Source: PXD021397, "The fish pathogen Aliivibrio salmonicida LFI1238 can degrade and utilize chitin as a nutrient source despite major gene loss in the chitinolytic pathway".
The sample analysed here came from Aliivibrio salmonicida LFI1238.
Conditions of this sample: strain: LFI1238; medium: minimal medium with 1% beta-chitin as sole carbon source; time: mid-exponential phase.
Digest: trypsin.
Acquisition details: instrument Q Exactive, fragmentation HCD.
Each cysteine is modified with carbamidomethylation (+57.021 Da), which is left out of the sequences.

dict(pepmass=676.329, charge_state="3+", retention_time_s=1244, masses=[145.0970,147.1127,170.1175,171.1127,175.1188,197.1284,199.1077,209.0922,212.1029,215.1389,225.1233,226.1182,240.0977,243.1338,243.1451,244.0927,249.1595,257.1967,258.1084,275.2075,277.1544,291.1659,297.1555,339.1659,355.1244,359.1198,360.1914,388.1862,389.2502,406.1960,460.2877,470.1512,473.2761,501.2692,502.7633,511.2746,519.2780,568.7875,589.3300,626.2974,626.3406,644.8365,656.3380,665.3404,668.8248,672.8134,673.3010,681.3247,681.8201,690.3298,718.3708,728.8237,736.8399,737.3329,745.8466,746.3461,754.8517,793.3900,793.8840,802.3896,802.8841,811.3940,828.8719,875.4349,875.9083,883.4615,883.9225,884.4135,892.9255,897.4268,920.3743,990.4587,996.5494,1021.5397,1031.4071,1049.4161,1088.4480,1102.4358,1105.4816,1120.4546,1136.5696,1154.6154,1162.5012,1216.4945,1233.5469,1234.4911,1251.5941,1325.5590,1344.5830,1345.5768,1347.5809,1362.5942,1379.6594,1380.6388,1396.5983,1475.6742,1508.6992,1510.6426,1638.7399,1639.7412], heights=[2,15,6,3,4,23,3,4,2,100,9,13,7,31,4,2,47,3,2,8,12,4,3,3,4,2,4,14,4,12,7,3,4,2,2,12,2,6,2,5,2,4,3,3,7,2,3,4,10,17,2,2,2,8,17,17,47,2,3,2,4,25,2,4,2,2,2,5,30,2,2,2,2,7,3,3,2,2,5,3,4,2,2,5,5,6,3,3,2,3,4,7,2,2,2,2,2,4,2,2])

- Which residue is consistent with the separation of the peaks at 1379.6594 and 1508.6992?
  That is a gap of 129.0398, so it matches glutamate (E) (residue mass 129.0426).

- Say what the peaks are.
  - 147.1127: y1
- 215.1389: a2
- 225.1233: b2-H2O
- 240.0977: int. EQ-H2O
- 243.1338: b2
- 243.1451: int. NK
- 244.0927: int. QD
- 249.1595: int. IY-CO
- 257.1967: y2-H2O
- 258.1084: int. EQ
- 275.2075: y2
- 277.1544: int. IY
- 359.1198: int. QDD
- 388.1862: b3-H2O
- 389.2502: y3
- 406.1960: b3
- 460.2877: y4
- 501.2692: b4-H2O
- 502.7633: y8-NH3²⁺
- 511.2746: y8²⁺
- 519.2780: b4
- 568.7875: y9²⁺
- 589.3300: y5
- 626.2974: y10²⁺
- 681.3247: y11-H2O²⁺
- 681.8201: y11-NH3²⁺
- 690.3298: y11²⁺
- 718.3708: y6
- 745.8466: y12-H2O²⁺
- 746.3461: y12-H2O²⁺+i
- 754.8517: y12²⁺
- 802.3896: y13-H2O²⁺
- 802.8841: y13-NH3²⁺
- 811.3940: y13²⁺
- 883.9225: y14-H2O²⁺
- 884.4135: y14-NH3²⁺
- 892.9255: y14²⁺
- 1021.5397: y8
- 1136.5696: y9
- 1251.5941: y10
- 1379.6594: y11
- 1508.6992: y12
- 1638.7399: b13
- 1639.7412: b13+i

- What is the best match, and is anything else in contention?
  EIYIEQDDFREEANKK, probability 0.99
Probably co-isolated: TPSALQVHLDSGK (2+, m/z 676.86): b2 199.1077, y3 291.1659, y6 656.3380, y8 883.4615, y9 996.5494, y11 1154.6154